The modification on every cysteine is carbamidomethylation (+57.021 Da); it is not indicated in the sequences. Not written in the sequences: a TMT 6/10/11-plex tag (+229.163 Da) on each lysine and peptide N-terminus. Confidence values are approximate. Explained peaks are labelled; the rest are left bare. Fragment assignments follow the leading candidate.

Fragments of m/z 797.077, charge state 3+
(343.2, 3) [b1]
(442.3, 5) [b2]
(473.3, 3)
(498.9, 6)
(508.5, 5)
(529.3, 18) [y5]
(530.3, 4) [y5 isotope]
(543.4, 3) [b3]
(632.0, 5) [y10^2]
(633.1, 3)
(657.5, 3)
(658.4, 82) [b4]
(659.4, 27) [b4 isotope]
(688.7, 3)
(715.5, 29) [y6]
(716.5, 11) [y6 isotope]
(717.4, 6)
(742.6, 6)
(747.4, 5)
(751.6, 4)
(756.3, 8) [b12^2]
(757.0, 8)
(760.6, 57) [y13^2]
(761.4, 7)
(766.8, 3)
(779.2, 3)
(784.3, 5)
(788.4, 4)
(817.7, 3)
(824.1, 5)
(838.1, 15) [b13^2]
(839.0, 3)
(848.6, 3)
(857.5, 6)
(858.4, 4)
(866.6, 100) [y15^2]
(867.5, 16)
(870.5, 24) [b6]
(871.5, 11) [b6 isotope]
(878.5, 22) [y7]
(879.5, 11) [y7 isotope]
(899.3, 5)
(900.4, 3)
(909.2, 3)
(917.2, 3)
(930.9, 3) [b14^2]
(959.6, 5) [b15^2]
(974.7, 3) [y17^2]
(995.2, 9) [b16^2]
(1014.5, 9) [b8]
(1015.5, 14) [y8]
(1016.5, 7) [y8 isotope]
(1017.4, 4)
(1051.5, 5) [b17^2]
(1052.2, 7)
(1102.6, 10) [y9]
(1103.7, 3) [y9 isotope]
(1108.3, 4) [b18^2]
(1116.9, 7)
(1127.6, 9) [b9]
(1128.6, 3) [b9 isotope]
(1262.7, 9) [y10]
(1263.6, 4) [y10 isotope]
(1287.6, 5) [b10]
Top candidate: LVTDPDSGLCSHYWGAIIR 0.99
Modified residues: only the fixed ones
Calculated monoisotopic mass: 2388.2099 Da
Matched intensity: 79%
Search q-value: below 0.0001
Organism: Homo sapiens
Observed mass: 2388.209 Da

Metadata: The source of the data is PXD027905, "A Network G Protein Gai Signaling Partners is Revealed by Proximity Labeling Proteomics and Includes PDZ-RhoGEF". Material from Homo sapiens was analysed. Enzyme: trypsin. The spectra come from Orbitrap Fusion, and fragmentation was by CID. Low-resolution MS/MS; allow 0.5 m/z on fragment masses.